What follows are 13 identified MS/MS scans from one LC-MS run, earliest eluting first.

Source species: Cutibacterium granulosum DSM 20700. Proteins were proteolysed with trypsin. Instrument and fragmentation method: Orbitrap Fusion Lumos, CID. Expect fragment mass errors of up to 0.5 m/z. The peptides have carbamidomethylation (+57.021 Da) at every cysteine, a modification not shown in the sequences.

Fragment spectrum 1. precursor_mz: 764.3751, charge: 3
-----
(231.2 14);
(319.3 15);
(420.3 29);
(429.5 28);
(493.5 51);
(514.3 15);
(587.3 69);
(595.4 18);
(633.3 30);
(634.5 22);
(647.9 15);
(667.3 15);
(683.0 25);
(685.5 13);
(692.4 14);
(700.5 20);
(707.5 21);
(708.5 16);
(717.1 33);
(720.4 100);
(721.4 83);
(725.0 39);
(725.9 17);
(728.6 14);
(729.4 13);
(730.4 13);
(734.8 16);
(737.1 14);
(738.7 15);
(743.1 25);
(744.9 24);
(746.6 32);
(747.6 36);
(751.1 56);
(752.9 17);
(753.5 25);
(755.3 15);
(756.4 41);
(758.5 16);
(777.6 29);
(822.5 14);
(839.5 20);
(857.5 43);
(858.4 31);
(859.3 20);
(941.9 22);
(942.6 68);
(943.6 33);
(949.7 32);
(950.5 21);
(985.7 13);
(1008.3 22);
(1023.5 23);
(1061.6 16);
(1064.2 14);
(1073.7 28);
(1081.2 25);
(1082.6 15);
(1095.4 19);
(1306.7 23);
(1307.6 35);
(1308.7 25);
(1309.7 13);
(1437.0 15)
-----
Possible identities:
  MDFSGLSRPTVDKHSTGGVGDK (90%)
Calculated monoisotopic mass: 2290.1012 Da
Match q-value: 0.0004
Observed mass: 2290.103 Da
Peak identities:
y3 319.3
y7 633.3
y8 720.4
y9 857.5
y9++ 429.5
y10 985.7
y10++ 493.5
y19++ 949.7
b12 1306.7
y6-H2O 514.3
y9-H2O 839.5
b21-H2O++ 1064.2
b16+++ or b11-H2O++ 587.3
y15++ or b14-H2O++ 777.6
parent-H2O+++ 758.5
y9 M+1 858.4

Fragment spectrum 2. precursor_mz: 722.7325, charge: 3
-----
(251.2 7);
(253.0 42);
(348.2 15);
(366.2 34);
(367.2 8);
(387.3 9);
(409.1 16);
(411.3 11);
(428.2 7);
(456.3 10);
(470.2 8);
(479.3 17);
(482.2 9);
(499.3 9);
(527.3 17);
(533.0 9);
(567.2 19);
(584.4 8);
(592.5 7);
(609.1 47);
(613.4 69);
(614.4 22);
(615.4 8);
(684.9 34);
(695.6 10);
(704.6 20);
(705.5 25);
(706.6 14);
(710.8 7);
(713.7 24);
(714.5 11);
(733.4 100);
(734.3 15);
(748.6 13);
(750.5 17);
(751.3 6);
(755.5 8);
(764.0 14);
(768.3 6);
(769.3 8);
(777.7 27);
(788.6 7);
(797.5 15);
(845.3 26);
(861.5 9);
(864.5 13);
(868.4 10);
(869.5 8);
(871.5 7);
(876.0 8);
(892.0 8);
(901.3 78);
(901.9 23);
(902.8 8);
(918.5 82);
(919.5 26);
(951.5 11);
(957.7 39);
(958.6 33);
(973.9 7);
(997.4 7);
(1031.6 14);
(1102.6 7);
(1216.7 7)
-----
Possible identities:
  DHIILRPQEISNHPEVIR (99%)
Calculated monoisotopic mass: 2165.1705 Da
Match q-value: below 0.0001
Observed mass: 2165.176 Da
Peak identities:
y3 387.3
y5 613.4
y6 750.5
y7 864.5
y8 951.5
y9++ 533.0
y15++ 901.3
y16++ 957.7
y17+++ 684.9
b2 253.0
b3 366.2
b4 479.3
b5 592.5
b6 748.6
b9 1102.6
b13++ 777.7
y4-NH3 499.3
y6-NH3 733.4
y15-H2O++ 892.0
b3-H2O 348.2
b13-H2O++ 768.3
b3 M+1 367.2
y5 M+1 614.4
y6-NH3 M+1 734.3

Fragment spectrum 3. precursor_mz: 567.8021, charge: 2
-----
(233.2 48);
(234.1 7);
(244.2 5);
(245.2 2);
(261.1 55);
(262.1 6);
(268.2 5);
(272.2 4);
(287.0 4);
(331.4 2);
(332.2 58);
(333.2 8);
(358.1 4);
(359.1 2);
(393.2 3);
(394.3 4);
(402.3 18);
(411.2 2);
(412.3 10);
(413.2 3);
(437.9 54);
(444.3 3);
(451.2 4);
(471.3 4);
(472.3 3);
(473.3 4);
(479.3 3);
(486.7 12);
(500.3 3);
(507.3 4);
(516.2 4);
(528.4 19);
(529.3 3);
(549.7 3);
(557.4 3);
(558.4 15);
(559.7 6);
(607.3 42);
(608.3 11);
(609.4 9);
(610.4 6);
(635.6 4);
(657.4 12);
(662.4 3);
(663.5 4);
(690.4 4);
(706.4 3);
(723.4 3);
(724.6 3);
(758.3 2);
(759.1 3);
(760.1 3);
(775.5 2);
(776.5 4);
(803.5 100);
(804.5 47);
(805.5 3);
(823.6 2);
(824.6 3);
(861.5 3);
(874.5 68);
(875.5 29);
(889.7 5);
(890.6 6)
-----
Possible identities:
  FIAPVPGYDR (90%)
Calculated monoisotopic mass: 1133.5869 Da
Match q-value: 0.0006
Observed mass: 1133.590 Da
Peak identities:
y5 607.3
y6 706.4
y7 803.5
y7++ 402.3
y8 874.5
y8++ 437.9
b2 261.1
b3 332.2
b5 528.4
y2-H2O 272.2
b4-H2O 411.2
a2 233.2
a5 500.3
b5 M+1 529.3
y5 M+1 608.3
y7 M+1 804.5
y8 M+1 875.5

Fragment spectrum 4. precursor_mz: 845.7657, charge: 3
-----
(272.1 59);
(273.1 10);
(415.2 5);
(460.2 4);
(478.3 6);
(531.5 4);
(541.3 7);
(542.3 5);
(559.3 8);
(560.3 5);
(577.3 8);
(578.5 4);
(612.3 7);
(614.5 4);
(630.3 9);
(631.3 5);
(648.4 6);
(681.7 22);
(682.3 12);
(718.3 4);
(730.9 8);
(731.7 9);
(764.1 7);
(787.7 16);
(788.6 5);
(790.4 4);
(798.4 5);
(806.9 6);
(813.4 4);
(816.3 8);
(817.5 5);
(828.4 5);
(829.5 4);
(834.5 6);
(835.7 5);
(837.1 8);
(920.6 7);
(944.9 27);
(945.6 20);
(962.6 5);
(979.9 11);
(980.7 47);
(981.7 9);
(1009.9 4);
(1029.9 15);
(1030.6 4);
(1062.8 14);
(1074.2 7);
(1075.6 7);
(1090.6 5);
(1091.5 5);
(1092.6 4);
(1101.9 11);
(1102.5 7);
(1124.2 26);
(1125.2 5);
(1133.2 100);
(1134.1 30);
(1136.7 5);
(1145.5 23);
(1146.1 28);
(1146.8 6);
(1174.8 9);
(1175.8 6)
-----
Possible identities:
  VFSGSVAWQIVPAGTNPDKGHDPR (90%)
Calculated monoisotopic mass: 2534.2666 Da
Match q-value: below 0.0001
Observed mass: 2534.275 Da
Peak identities:
y2 272.1
y13++ 681.7
y14++ 730.9
y17++ 944.9
y18++ 979.9
y19++ 1029.9
y21++ 1101.9
y22++ 1145.5
b5 478.3
b6 577.3
b7 648.4
b8 834.5
b9 962.6
b10 1075.6
b11 1174.8
b5-H2O 460.2
b6-H2O 559.3
b7-H2O or y17+++ 630.3
y15++ or b23+++ 787.7
b11 M+1 1175.8

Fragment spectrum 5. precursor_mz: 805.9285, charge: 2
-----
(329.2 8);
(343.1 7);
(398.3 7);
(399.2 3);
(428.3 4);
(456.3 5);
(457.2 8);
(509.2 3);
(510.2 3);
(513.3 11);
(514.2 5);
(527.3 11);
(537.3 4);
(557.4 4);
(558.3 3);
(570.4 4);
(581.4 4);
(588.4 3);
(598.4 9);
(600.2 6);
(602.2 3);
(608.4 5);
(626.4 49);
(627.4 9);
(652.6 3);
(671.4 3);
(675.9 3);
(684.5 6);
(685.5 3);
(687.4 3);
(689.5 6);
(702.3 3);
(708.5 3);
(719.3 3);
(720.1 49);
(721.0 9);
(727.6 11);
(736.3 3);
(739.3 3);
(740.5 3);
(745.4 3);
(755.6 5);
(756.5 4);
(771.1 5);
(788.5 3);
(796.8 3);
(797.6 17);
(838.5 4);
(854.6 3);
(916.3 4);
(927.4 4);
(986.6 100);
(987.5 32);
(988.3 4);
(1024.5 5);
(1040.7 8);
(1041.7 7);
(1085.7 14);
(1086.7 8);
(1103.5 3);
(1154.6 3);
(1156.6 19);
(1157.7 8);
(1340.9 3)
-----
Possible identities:
  GTPEWWVANIKPGR (90%)
Calculated monoisotopic mass: 1609.8365 Da
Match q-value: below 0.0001
Observed mass: 1609.842 Da
Peak identities:
y3 329.2
y4 457.2
y5 570.4
y6 684.5
y7 755.6
y8 854.6
y9 1040.7
b8 927.4
b10 1154.6
b6-H2O 739.3
b7-H2O 838.5
b9-NH3 1024.5
y6 M+1 685.5

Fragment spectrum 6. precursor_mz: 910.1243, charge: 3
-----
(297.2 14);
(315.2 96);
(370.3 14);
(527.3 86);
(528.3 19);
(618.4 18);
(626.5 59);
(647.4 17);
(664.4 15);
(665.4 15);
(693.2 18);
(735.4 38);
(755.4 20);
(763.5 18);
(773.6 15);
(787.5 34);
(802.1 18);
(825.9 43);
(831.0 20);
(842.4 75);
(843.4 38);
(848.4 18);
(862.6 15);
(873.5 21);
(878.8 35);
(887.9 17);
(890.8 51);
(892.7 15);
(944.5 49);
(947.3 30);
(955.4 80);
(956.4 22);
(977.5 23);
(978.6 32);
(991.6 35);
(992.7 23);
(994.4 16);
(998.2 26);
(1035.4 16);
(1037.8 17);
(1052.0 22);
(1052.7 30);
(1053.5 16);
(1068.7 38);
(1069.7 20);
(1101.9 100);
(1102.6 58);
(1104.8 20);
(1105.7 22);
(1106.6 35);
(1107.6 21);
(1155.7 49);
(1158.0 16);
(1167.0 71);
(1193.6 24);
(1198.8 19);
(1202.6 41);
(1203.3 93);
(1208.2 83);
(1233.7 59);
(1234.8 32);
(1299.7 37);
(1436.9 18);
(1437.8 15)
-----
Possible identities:
  VGAAVEHALEESWGHSLLSEVPDPAK (99%)
Calculated monoisotopic mass: 2727.3504 Da
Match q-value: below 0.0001
Observed mass: 2727.351 Da
Peak identities:
y3 315.2
y6 626.5
y7 755.4
y8 842.4
y9 955.4
y10 1068.7
y11 1155.7
y18+++ 665.4
b7 664.4
b8 735.4
b9 848.4
b10 977.5
b11 1106.6
b12 1193.6
b14 1436.9
b15++ 787.5
b16++ 831.0
b20++ 1052.0
y3-H2O 297.2
b19-H2O++ 978.6
b23-H2O++ 1198.8
a5 370.3
y5 or b6 527.3
y20++ or b21++ 1101.9
y8 M+1 843.4
y9 M+1 956.4
y10 M+1 1069.7
b11 M+1 1107.6
b14 M+1 1437.8

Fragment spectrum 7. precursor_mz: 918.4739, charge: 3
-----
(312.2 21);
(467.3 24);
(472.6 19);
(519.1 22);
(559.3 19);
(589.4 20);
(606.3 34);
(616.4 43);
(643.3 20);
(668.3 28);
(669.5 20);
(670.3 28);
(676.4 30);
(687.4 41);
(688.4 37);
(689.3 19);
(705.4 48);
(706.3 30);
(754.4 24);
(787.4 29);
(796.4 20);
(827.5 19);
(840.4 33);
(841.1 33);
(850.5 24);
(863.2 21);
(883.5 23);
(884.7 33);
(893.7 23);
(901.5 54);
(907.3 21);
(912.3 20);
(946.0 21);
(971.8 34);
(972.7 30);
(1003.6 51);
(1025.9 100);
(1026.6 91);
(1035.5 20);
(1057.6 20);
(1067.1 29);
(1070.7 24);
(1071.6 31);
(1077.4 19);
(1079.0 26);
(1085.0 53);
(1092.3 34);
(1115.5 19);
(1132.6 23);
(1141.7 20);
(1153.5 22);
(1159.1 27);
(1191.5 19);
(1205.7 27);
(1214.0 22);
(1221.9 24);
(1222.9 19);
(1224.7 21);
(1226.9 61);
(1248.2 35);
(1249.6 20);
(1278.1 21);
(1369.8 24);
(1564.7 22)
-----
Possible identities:
  GLSLTDEDRKPWLTAVGSWLTDHR (90%)
Calculated monoisotopic mass: 2752.3933 Da
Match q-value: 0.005
Observed mass: 2752.400 Da
Peak identities:
y2 312.2
y6 827.5
y9 1070.7
b10 1115.5
b12+++ 467.3
b18+++ 643.3
b19+++ 705.4
b22++ 1221.9
y19-H2O++ 1132.6
a6 559.3
y10 or y19++ 1141.7

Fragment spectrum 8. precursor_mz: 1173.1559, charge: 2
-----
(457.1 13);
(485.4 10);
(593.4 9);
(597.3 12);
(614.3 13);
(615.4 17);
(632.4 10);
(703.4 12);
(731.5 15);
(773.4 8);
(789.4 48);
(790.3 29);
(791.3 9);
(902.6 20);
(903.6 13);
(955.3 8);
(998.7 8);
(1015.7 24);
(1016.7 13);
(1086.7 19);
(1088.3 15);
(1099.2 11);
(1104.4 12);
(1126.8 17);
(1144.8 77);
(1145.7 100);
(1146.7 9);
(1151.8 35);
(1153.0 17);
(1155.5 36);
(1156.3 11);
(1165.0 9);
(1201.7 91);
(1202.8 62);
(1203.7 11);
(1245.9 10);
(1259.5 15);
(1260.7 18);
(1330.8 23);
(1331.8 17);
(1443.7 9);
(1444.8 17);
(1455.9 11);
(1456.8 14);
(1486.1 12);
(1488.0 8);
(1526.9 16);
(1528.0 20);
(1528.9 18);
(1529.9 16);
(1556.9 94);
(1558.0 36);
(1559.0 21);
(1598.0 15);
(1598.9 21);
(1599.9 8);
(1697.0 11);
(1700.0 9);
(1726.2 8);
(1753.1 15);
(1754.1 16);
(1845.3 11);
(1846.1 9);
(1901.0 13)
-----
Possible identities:
  AVSQVFVAAGRDELLPVFTGIR (90%)
Calculated monoisotopic mass: 2344.2903 Da
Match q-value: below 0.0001
Observed mass: 2344.297 Da
Peak identities:
y5 593.4
y7 789.4
y8 902.6
y9 1015.7
y10 1144.8
y20++ 1088.3
b5 485.4
b6 632.4
b7 731.5
b11 1086.7
b12 1201.7
b13 1330.8
b15 1556.9
b17 1753.1
y9-NH3 998.7
y10-H2O 1126.8
y14-NH3 1526.9
y16-NH3 1697.0
b6-NH3 615.4
a7 703.4
y7 M+1 790.3
y8 M+1 903.6
y9 M+1 1016.7
b12 M+1 1202.8
b13 M+1 1331.8
b15 M+1 1558.0
b17 M+1 1754.1

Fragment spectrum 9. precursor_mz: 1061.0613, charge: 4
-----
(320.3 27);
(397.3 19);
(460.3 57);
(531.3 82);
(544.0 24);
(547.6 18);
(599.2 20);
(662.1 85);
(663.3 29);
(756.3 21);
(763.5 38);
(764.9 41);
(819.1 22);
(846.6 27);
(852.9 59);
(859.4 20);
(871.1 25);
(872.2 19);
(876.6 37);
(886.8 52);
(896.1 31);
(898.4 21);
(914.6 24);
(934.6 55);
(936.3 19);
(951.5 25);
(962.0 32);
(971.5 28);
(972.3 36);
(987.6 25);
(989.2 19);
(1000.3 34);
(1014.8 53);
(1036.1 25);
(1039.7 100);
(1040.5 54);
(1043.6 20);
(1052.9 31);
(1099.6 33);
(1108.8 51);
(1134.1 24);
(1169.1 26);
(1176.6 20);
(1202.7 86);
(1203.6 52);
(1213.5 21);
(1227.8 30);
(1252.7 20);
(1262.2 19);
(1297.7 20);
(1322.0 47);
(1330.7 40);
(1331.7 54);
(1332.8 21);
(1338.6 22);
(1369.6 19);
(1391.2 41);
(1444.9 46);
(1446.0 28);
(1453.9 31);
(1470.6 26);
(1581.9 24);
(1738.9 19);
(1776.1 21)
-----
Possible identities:
  VLMLSTNNILKPADGRPVALPSHEMIIGAYYLTMALDGR (90%)
Calculated monoisotopic mass: 4240.2211 Da
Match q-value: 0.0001
Observed mass: 4240.216 Da
Peak identities:
y4 460.3
y5 531.3
y6 662.1
y7 763.5
y8 876.6
y9 1039.7
y10 1202.7
y12 1330.7
b10 1099.6
b11 1227.8
b14++ 756.3
b20++ 1052.9
b23++ 1213.5
b25+++ 896.1
b27+++ 971.5
y8-NH3 859.4
b20-H2O++ 1043.6
y10 M+1 1203.6

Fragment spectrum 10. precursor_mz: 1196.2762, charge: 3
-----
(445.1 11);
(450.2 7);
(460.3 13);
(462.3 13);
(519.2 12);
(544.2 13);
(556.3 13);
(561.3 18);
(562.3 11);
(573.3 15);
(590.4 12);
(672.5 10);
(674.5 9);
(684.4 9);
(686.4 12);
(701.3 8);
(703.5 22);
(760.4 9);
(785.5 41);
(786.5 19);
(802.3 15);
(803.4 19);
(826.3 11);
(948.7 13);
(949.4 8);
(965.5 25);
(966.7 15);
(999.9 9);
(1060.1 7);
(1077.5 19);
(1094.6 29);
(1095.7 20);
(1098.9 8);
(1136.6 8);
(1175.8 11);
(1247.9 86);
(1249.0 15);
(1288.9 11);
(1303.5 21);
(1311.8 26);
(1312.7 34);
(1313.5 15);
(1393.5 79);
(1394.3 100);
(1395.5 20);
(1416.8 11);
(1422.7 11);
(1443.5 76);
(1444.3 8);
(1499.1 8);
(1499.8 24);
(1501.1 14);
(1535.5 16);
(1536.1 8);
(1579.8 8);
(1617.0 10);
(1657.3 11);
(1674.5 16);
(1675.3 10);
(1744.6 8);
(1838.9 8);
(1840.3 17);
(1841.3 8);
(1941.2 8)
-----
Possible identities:
  IQNYALVYEPAELEDGVFIGPAVVLTNDHFPR (90%)
Calculated monoisotopic mass: 3585.8144 Da
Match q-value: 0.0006
Observed mass: 3585.807 Da
Peak identities:
y4 556.3
y6 785.5
y13 1422.7
y14 1536.1
y17 1838.9
y20++ 1098.9
y24++ 1311.8
y25++ 1393.5
y27++ 1499.1
b4 519.2
b5 590.4
b6 703.5
b7 802.3
b8 965.5
b9 1094.6
b5-NH3 573.3
b6-NH3 686.4
b8-NH3 948.7
b9-NH3 1077.5
y6 M+1 786.5
b8 M+1 966.7
b9 M+1 1095.7

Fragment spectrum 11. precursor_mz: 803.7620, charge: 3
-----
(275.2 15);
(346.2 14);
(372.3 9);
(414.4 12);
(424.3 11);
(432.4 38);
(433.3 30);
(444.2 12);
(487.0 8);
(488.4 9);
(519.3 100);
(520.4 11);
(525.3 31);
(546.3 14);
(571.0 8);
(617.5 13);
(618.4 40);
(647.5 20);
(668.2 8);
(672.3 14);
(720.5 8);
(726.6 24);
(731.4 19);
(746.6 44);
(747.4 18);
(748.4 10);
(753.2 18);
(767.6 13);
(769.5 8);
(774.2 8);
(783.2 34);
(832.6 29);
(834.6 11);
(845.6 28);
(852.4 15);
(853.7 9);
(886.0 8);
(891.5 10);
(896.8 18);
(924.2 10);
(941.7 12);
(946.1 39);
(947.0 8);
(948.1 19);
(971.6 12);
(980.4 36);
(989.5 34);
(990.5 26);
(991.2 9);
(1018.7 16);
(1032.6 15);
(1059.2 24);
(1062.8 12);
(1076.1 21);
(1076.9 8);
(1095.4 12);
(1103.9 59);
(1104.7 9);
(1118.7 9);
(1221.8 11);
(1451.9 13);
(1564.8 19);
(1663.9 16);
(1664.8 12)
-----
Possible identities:
  M[Oxidation]YDTIIVGAGLAGLQAATTLSAAGK (99%)
Calculated monoisotopic mass: 2408.2621 Da
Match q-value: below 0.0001
Observed mass: 2408.264 Da
Peak identities:
y3 275.2
y4 346.2
y6 546.3
y7 647.5
y11 1018.7
b6 753.2
b7 852.4
b9 980.4
b10++ 519.3
b21++ 1032.6
b23++ 1103.9
y8-NH3 731.4
b8-H2O 891.5
b22-H2O++ 1059.2

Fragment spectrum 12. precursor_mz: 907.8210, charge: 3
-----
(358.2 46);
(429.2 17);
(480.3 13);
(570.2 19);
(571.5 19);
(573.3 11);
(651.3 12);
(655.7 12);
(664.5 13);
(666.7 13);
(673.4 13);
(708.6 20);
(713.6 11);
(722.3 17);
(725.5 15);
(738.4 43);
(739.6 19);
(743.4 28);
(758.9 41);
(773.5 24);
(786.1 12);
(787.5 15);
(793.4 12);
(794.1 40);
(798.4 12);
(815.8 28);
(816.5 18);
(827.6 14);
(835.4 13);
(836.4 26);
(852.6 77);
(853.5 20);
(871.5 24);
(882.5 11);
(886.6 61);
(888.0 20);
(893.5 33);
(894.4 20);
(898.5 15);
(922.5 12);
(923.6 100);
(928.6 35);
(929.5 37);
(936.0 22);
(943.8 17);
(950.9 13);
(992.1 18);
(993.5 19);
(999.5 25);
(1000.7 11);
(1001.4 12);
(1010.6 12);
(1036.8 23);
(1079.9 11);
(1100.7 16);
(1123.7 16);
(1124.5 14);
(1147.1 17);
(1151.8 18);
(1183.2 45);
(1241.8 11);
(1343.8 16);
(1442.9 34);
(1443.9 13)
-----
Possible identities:
  EALAIVQNELFDVGADIANPLVANPK (90%)
Calculated monoisotopic mass: 2720.4385 Da
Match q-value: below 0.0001
Observed mass: 2720.441 Da
Peak identities:
y3 358.2
y4 429.2
y7 738.4
y8 852.6
y9 923.6
y10 1036.8
y11 1151.8
y19++ 999.5
b7 725.5
b12 1343.8
b13 1442.9
b13++ 722.3
b15++ 786.1
b18++ 936.0
b22++ 1147.1
b5-H2O 480.3
y7 M+1 739.6
y8 M+1 853.5
b13 M+1 1443.9

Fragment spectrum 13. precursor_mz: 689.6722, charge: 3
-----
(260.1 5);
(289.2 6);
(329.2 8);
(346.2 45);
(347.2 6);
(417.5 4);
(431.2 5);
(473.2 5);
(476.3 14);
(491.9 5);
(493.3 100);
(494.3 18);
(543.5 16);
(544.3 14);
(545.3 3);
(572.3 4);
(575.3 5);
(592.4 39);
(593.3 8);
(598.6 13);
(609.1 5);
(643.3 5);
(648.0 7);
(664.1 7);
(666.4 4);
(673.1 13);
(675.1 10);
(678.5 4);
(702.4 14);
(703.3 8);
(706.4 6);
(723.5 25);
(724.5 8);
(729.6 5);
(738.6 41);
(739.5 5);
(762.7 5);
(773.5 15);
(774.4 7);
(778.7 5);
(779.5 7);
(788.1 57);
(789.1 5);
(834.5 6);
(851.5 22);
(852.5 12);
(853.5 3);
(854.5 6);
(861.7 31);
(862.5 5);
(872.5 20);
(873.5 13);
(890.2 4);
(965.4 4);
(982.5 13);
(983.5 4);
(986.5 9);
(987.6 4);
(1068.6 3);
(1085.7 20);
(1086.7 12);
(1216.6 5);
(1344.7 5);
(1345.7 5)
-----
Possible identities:
  ISDDLGTAVNVMQMVFGNR (99%)
Calculated monoisotopic mass: 2065.9925 Da
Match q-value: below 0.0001
Observed mass: 2065.995 Da
Peak identities:
y2 289.2
y3 346.2
y4 493.3
y5 592.4
y6 723.5
y7 851.5
y8 982.5
y8++ 491.9
y10++ 598.6
y11++ 648.0
y14++ 762.7
b4 431.2
b7 702.4
b8 773.5
b9 872.5
b10 986.5
b11 1085.7
b11++ 543.5
b12 1216.6
b12++ 609.1
b13 1344.7
b13++ 673.1
b14++ 738.6
b15++ 788.1
b16++ 861.7
b17++ 890.2
y3-NH3 329.2
y4-NH3 476.3
y5-NH3 575.3
y6-NH3 706.4
y7-NH3 834.5
y8-NH3 965.4
y12-NH3++ 675.1
b9-H2O 854.5
b11-NH3 1068.6
y4 M+1 494.3
y5 M+1 593.3
b7 M+1 703.3
y6 M+1 724.5
b8 M+1 774.4
y7 M+1 852.5
b9 M+1 873.5
y8 M+1 983.5
b10 M+1 987.6
b11 M+1 1086.7
b13 M+1 1345.7